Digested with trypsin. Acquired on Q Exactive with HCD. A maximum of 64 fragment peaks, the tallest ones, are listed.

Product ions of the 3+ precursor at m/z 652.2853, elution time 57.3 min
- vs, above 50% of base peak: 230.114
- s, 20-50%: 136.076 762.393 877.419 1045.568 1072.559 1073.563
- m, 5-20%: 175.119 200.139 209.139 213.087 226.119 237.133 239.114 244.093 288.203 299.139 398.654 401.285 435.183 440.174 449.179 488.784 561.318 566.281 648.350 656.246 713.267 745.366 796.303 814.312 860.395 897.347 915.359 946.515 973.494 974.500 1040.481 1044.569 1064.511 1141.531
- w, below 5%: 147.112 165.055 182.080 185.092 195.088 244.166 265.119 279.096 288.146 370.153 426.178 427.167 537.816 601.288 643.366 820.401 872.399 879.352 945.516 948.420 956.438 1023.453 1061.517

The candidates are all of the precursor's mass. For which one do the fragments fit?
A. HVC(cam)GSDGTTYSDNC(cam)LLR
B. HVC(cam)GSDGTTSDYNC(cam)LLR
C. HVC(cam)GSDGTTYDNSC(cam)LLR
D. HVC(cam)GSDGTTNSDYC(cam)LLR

C - HVC(cam)GSDGTTYDNSC(cam)LLR. Matched b and y ion counts: 12 for A, 11 for B, 14 for C and 11 for D.

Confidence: very strong, 99%
Peaks accounted for:
- 175.119: y(1)
- 288.203: y(2)
- 401.285: y(3)
- 561.318: y(4)
- 648.350: y(5)
- 762.393: y(6)
- 877.419: y(7)
- 1040.481: y(8)
- 1141.531: y(9)
- 237.133: b(2)
- 656.246: b(6)
- 713.267: b(7)
- 814.312: b(8)
- 915.359: b(9)
- 745.366: y(6)-NH3
- 860.395: y(7)-NH3
- 1023.453: y(8)-NH3
- 796.303: b(8)-H2O
- 398.654: b(8)-H2O++
- 897.347: b(9)-H2O
- 449.179: b(9)-H2O++
- 209.139: a(2)
- 265.119: TY internal
- 279.096: YD internal
- 136.076: imm(Y)